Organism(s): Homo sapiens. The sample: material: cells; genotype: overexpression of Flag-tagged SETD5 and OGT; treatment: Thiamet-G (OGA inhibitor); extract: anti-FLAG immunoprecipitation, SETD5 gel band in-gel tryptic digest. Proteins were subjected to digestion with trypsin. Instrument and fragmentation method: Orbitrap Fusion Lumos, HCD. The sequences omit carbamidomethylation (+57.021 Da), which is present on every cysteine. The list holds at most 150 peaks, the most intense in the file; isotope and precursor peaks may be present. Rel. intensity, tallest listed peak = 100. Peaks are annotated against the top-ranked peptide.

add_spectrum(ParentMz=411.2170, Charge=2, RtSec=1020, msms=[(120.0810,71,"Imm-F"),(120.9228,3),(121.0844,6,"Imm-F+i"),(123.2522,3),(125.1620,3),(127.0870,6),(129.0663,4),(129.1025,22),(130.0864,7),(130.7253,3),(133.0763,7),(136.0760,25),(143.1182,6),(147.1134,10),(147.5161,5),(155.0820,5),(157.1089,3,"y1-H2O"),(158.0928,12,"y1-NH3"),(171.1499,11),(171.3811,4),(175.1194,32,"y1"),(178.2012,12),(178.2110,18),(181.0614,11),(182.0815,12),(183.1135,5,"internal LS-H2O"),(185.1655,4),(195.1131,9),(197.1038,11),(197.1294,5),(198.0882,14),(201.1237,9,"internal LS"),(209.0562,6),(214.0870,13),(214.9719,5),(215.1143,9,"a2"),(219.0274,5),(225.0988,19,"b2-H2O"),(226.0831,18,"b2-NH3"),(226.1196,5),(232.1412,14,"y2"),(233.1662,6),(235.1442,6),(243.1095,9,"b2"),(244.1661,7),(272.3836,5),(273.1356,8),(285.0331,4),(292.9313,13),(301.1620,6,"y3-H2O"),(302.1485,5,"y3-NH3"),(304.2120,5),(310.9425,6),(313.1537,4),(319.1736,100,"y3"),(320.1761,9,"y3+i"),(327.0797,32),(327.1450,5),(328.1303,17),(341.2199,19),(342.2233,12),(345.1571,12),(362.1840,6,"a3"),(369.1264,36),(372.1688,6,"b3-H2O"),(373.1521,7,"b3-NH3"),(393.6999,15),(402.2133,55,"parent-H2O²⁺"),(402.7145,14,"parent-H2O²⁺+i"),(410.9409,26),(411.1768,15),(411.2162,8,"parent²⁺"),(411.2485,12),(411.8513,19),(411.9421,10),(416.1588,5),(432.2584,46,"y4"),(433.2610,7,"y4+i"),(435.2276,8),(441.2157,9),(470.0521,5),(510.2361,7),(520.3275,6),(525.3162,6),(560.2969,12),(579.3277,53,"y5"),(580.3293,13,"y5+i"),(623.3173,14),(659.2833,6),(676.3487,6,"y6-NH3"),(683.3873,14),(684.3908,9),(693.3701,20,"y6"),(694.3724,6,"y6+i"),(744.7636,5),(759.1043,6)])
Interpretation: QNFLSGR
Confidence in the match: near certain
Molecular formula: C35H56N12O11; Theoretical neutral mass: 820.4192 Da; Precursor error: +0.4 ppm; Share of listed intensity explained: 47%; Backbone bonds with an ion: 6 of 6; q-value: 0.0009; Protein match: Putative ATP-dependent RNA helicase DHX57 (DHX57, Q6P158); Protein positions: 1148-1154; Neutral mass: 820.419 Da